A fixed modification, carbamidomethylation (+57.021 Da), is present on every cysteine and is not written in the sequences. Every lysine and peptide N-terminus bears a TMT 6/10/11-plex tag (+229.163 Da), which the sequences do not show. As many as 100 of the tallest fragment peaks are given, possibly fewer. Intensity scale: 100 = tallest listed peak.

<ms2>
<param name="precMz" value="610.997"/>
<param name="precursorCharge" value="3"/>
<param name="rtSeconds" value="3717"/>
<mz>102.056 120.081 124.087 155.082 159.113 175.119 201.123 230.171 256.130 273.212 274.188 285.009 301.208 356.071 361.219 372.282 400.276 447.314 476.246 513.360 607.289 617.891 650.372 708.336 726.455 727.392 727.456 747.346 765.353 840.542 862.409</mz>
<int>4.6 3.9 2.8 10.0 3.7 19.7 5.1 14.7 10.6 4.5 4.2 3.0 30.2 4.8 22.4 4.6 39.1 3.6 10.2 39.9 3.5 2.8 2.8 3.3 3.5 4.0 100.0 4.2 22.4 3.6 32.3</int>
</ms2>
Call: AVLVDLEPGTMDSVR (very strong)
Chemical formula: C76[13C]4H136N19[15N]O26S
Intensity explained: 91%
Bonds covered: 13 of 14
Neutral mass: 1829.969 Da
Peaks accounted for:
immonium E: 102.056
PG internal: 155.082
y1: 175.119
tag ion: 230.171
PGT internal: 256.130
a1: 273.212
y2: 274.188
b1: 301.208
y3: 361.219
a2: 372.282
b2: 400.276
y4: 476.246
b3: 513.360
y5: 607.289
y6: 708.336
b5: 727.456
y7-H2O: 747.346
y7: 765.353
b6: 840.542
y8: 862.409

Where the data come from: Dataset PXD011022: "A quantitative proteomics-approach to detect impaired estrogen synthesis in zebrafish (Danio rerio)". Species: Danio rerio. Sample details: material: testis; time: 21 days exposure. The protease used was trypsin. MS used: Q Exactive.